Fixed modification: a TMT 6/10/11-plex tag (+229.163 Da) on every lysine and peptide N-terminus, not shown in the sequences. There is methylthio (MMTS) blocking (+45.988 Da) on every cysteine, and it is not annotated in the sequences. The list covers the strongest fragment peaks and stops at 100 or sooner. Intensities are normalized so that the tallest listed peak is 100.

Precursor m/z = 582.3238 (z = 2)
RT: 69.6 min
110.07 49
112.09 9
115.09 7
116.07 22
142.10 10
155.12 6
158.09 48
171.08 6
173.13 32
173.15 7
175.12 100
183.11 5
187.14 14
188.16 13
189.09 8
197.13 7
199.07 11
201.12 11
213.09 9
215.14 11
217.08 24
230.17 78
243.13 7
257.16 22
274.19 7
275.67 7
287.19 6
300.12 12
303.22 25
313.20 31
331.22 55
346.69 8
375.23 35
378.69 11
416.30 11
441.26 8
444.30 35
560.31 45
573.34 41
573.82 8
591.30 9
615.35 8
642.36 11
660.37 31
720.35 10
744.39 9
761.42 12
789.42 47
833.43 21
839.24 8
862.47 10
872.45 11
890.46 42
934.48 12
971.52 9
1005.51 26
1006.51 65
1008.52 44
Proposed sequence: TIESETVR (0.99)
Modified residues: only the fixed ones; Elemental formula: C46[13C]4H87N12[15N]O18; Precursor mass error: -5.7 ppm; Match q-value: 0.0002; Protein match: Mitochondrial import inner membrane translocase subunit TIM44 (Timm44, O35094); Location: 107-114; Organism: Rattus norvegicus; Neutral mass: 1162.633 Da
Fragment assignments:
| m/z | ion |
|---|---|
| 112.09 | imm(R-NH3) |
| 158.09 | y1-NH3 |
| 173.13 | int. TV-CO |
| 175.12 | y1 |
| 183.11 | int. TV-H2O |
| 189.09 | int. ES-CO |
| 199.07 | int. ES-H2O |
| 201.12 | int. TV |
| 215.14 | int. IE-CO |
| 217.08 | int. ES |
| 230.17 | cleaved tag |
| 243.13 | int. IE |
| 257.16 | y2-NH3 |
| 274.19 | y2 |
| 303.22 | a1 |
| 331.22 | b1 |
| 375.23 | y3 |
| 416.30 | a2 |
| 444.30 | b2 |
| 573.34 | b3 |
| 591.30 | y5 |
| 642.36 | b4-H2O |
| 660.37 | b4 |
| 720.35 | y6 |
| 761.42 | a5 |
| 789.42 | b5 |
| 833.43 | y7 |
| 862.47 | a6 |
| 872.45 | b6-H2O |
| 890.46 | b6 |
| 971.52 | b7-H2O |

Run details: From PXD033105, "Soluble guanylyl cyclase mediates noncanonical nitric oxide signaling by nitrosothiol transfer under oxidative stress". Organisms in this study: Mus musculus and Rattus norvegicus. Enzymatic digestion was performed using trypsin. The instrument in this experiment was Q Exactive HF.